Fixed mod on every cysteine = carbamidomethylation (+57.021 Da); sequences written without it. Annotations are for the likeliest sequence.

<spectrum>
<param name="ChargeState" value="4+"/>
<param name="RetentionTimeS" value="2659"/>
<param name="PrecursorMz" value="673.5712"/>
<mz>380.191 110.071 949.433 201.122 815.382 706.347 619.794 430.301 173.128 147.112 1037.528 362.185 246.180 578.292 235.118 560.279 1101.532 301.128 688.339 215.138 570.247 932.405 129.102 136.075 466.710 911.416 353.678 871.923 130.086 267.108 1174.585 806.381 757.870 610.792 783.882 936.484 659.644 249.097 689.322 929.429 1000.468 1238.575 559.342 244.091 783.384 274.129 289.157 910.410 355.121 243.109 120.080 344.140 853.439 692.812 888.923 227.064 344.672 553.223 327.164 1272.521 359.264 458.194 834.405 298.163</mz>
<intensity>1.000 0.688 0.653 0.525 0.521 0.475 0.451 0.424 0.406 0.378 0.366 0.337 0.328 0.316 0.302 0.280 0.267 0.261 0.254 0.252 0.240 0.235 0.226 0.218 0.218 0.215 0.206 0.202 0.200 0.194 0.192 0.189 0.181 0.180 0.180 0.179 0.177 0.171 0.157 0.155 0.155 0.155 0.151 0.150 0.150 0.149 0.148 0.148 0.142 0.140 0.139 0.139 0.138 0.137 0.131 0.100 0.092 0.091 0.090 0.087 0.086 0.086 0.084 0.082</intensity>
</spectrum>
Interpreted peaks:
147.112 → y1
246.180 → y2
359.264 → y3
430.301 → y4
559.342 → y5
853.439 → y7
1101.532 → y9
1238.575 → y10
619.794 → y10^2+
757.870 → y12^2+
815.382 → y13^2+
871.923 → y14^2+
929.429 → y15^2+
380.191 → b3
578.292 → b5
706.347 → b6
353.678 → b6^2+
834.405 → b7
949.433 → b8
129.102 → y1-H2O
130.086 → y1-NH3
936.484 → y8-CH4SO
1037.528 → y9-CH4SO
1174.585 → y10-CH4SO
610.792 → y10-H2O^2+
692.812 → y11-NH3^2+
783.384 → y13-CH4SO^2+
806.381 → y13-H2O^2+
362.185 → b3-H2O
560.279 → b5-H2O
688.339 → b6-H2O
689.322 → b6-NH3
344.672 → b6-H2O^2+
932.405 → b8-NH3
466.710 → b8-NH3^2+
215.138 → a2
235.118 → internal-HP
244.091 → internal-QD
249.097 → internal-EH-H2O
267.108 → internal-EH
301.128 → internal-YH
327.164 → internal-PTQ
570.247 → internal-PTQQD
110.071 → imm(H)
136.075 → imm(Y)
783.882 → y13-CH4SO^2+ 13C
Match: LEHPTQQDIDLYHTM(+15.99)YMEALVK, high; or LEHPTQQDIDLYHTMYM(+15.99)EALVK, very low
Same sequence; the site is what is uncertain.
Monoisotopic mass: 2690.2720 Da | Precursor error: -6.1 ppm | Bond coverage: 15 of 21 | Observed mass: 2690.256 Da | Order not shown by the fragments: L1-H3, P4-T5, L11-Y12, T14-M15, Y16-M17

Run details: The sample was obtained from Homo sapiens. Protease for the digest: trypsin. Spectra were acquired by HCD fragmentation.